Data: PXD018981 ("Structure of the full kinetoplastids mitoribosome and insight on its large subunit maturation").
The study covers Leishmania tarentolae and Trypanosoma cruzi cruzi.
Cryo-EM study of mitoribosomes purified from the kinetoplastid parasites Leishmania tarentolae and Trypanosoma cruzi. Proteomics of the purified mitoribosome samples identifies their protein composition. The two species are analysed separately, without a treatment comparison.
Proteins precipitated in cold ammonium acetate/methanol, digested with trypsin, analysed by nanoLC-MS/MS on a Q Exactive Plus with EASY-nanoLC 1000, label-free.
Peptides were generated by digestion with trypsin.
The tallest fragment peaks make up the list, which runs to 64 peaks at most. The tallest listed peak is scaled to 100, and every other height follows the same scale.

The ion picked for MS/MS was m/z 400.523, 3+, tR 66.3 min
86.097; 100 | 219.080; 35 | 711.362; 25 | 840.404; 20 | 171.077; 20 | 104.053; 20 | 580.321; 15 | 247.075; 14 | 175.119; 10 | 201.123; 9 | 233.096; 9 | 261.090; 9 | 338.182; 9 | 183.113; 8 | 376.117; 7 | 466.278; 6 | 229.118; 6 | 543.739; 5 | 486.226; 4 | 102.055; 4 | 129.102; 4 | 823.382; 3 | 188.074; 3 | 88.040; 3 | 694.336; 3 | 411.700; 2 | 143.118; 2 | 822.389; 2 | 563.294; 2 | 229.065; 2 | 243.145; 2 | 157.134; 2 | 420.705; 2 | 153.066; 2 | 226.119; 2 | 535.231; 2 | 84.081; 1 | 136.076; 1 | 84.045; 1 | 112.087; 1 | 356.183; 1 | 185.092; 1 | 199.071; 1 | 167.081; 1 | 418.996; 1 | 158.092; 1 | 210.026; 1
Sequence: LDMEMNKYR
Match probability: 0.50
Other contenders: IDMEMNKYR - 0.50
These differ only by I and L, which have the same mass.
Observed mass: 1198.547 Da
Annotation for the leading candidate:
imm. L/I: 86.097
int DM-CO: 219.080
y5: 711.362
y6: 840.404
imm. M: 104.053
y4: 580.321
int DM: 247.075
y1: 175.119
a2: 201.123
int ME-CO: 233.096
int ME: 261.090
y2: 338.182
int DME: 376.117
y3: 466.278
b2: 229.118
y8²⁺: 543.739
y7²⁺: 486.226
imm. E: 102.055
y6-NH3: 823.382
imm. D: 88.040
y5-NH3: 694.336
y6-H2O²⁺: 411.700
y6-H2O: 822.389
y4-NH3: 563.294
int NK: 243.145
y6²⁺: 420.705
y8-NH3²⁺: 535.231
imm. K-NH3: 84.081
imm. Y: 136.076
imm. E-H2O: 84.045
imm. R-NH3: 112.087
y5²⁺: 356.183
y1-NH3: 158.092